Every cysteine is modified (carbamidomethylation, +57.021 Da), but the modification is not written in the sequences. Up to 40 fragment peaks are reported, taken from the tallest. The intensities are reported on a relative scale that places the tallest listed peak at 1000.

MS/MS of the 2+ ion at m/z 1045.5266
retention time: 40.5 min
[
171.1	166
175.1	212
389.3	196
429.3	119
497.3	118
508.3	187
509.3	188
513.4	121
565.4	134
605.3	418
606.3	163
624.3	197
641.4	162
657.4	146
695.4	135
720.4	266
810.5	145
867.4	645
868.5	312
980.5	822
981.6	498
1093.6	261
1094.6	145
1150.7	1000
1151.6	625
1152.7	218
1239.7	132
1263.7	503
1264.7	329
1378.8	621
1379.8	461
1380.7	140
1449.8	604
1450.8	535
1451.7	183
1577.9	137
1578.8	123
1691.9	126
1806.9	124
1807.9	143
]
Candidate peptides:
#1 AVLDNQADLGIIFDTDVDR, 0.99
PTMs: none | Calculated mass: 2089.0328 Da | Precursor error: +2.8 ppm | Matched intensity: 87% | Cleavages seen: 15 of 18 | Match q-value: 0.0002 | Precursor neutral mass: 2089.039 Da | Residues whose order the peaks leave open: A1-V2, T15-D16, V17-D18
Identified fragments: y10 at 1150.7, y8 at 980.5, y7 at 867.4, y10 13C at 1151.6, y12 at 1378.8, y13 at 1449.8, y13 13C at 1450.8, y11 at 1263.7, y8 13C at 981.6, y12 13C at 1379.8, y5 at 605.3, y11 13C at 1264.7, y7 13C at 868.5, y6 at 720.4, y9 at 1093.6, y1 at 175.1, b6-NH3 at 624.3, y3 at 389.3, b2 at 171.1, y5 13C at 606.3, b6 at 641.4, y9 13C at 1094.6, b8-NH3 at 810.5, y16 13C at 1807.9, y14 at 1577.9, b7-NH3 at 695.4, y15 at 1691.9, y16 at 1806.9, y14 13C at 1578.8, b5 at 513.4

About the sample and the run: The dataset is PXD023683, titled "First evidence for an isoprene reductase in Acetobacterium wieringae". Conditions of this sample: organism: enrichment culture (Acetobacterium wieringae and Comamonas sp.); material: cells; medium: H2/bicarbonate minimal medium; treatment: isoprene; time: 10 days. enzyme=trypsin. Fragmentation: HCD; instrument: Orbitrap Fusion Lumos. Fragment m/z values are accurate only to about 0.5.